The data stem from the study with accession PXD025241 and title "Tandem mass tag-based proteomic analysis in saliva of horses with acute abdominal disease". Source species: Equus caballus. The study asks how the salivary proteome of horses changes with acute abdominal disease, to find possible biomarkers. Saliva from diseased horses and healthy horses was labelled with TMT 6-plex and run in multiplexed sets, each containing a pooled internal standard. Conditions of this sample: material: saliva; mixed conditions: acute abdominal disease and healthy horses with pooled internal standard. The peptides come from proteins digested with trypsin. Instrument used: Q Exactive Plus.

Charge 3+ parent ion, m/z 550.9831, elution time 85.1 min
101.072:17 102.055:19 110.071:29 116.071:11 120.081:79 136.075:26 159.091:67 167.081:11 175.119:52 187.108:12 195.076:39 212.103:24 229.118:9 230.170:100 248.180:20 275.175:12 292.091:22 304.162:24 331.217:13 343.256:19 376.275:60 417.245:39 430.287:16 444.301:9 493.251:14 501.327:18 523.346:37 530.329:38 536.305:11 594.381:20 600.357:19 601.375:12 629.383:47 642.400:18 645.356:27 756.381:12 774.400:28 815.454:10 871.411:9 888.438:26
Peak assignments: y1 at 376.275, y2 at 523.346, y3 at 594.381, b1 at 331.217, b2 at 444.301, b3 at 501.327, b4 at 629.383, b5 at 815.454, imm(Q) at 101.072, imm(F) at 120.081, imm(W) at 159.091, intact tag at 230.170
Putative peptide: [TMT6plex]-TLGQWNQAFK[TMT6plex]
Chance of being right: 99%
Alternative assignments: none close
Formula: C71[13C]8H121N17[15N]2O19; Backbone bonds with an ion: 8 of 9; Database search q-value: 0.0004; Species: Equus caballus; Neutral mass: 1649.927 Da; Specificity: one end was not made by the enzyme; Order taken from the database: N6-Q7